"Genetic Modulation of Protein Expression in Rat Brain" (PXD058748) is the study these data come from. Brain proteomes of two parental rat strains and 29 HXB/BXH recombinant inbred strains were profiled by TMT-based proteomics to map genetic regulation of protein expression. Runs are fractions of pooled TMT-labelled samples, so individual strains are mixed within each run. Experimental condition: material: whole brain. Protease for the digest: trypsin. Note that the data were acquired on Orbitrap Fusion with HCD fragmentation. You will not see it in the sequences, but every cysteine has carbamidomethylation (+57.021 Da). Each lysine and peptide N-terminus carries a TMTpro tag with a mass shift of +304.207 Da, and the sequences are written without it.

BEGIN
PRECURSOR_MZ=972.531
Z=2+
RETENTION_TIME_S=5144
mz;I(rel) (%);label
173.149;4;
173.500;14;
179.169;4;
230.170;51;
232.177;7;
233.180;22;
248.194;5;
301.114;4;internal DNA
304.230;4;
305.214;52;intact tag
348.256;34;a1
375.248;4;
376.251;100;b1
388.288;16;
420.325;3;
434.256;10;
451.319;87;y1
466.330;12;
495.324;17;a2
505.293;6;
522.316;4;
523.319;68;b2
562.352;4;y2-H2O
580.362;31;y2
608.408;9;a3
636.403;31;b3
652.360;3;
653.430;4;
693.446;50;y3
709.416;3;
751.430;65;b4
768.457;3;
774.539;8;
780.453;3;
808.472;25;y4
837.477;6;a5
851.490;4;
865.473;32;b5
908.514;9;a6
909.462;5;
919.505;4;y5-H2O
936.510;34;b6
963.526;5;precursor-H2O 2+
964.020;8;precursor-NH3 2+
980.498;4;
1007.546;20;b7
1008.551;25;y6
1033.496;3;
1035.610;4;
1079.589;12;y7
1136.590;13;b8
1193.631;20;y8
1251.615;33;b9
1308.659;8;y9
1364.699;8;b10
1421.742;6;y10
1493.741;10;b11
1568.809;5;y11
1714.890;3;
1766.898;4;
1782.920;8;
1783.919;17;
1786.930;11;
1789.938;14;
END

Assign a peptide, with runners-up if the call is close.
AFLDNAAEDLEK
Estimated confidence: very strong